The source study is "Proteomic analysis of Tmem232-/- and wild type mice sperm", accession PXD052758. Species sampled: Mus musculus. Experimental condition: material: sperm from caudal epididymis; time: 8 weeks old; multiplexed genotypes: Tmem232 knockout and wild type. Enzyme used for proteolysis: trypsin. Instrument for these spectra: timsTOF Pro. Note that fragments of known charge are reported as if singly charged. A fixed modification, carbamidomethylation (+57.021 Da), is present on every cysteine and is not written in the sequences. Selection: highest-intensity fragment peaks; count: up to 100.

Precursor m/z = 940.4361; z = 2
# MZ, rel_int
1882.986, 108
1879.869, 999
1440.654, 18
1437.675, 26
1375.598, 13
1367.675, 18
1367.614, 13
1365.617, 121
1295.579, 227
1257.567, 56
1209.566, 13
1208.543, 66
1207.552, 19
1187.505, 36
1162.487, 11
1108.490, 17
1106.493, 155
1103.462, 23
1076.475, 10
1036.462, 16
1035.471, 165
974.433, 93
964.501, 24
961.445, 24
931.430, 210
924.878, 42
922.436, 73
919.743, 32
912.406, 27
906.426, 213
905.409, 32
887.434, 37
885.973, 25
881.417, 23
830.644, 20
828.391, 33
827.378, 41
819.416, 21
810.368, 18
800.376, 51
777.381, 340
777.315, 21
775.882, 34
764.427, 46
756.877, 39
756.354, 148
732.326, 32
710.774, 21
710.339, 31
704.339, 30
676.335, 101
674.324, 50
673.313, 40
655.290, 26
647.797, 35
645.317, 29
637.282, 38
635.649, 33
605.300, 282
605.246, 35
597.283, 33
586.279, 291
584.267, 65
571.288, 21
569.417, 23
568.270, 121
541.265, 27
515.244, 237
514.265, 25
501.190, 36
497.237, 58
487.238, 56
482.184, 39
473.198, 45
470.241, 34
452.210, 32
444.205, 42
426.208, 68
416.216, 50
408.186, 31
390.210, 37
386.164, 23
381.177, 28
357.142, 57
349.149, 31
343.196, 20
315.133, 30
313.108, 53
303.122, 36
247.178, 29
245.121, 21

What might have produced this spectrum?
AGN[Deamidated]SLAASTAEETAGSAQSR - 95%

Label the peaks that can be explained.
245.12 y2-NH3, 343.20 SLAA internal, 390.21 y3, 416.22 a5, 444.21 b5, 497.24 b6-H2O, 515.24 b6, 568.27 b7-H2O, 586.28 b7, 605.30 y6, 645.32 a8, 647.80 y13²⁺, 673.31 b8, 676.34 y7, 756.35 b9-H2O, 777.38 y8, 810.37 y17-NH3²⁺, 827.38 b10-H2O, 906.43 y9, 931.43 precursor-H2O²⁺, 974.43 b11, 1035.47 y10, 1106.49 y11, 1187.51 b13-NH3, 1207.55 y12, 1257.57 b14-H2O, 1365.62 y14, 1879.87 precursor

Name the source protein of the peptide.
Laminin subunit beta-2 (Lamb2, Q61292), residues 1676 to 1695.

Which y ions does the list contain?
y3, y6, y7, y8, y9, y10, y11, y12, y13 and y14.

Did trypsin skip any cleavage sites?
It has none.

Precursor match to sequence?
Computed m/z 940.4350, giving +1.1 ppm error.